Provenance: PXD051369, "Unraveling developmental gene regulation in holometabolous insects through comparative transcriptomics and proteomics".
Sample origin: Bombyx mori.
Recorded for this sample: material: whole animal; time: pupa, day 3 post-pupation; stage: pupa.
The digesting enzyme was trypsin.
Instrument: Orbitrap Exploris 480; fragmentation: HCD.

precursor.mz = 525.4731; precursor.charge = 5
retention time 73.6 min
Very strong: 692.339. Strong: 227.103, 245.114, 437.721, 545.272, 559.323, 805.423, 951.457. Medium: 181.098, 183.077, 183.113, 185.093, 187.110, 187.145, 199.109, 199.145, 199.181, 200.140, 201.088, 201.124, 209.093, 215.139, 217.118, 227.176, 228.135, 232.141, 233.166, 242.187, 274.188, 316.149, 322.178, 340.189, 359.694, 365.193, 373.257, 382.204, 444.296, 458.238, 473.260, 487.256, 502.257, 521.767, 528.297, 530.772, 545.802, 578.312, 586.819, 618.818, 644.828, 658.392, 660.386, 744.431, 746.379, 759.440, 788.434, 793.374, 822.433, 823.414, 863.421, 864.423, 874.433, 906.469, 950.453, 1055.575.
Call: LNHHPFQVSIDVM[Oxidation]SDKTVDAVVR
Est. probability: 99%
PTMs: oxidation on M13 | Molecular formula: C114H183N33O36S | Calculated monoisotopic mass: 2622.3224 Da | Precursor mass error: +2.5 ppm | Explained intensity: 34% | Precursor neutral mass: 2622.329 Da
Peaks accounted for: a2 (200.140); b2 (228.135); y2 (274.188); int. SID (316.149); b3 (365.193); y3 (373.257); b7++ (437.721); y4 (444.296); b8++ (487.256); b4 (502.257); b9-H2O++ (521.767); b9++ (530.772); y5 (559.323); b10-H2O++ (578.312); y11-CH4SO++ (586.819); y11++ (618.818); b11++ (644.828); y6 (658.392); b6 (746.379); y7 (759.440); b7 (874.433)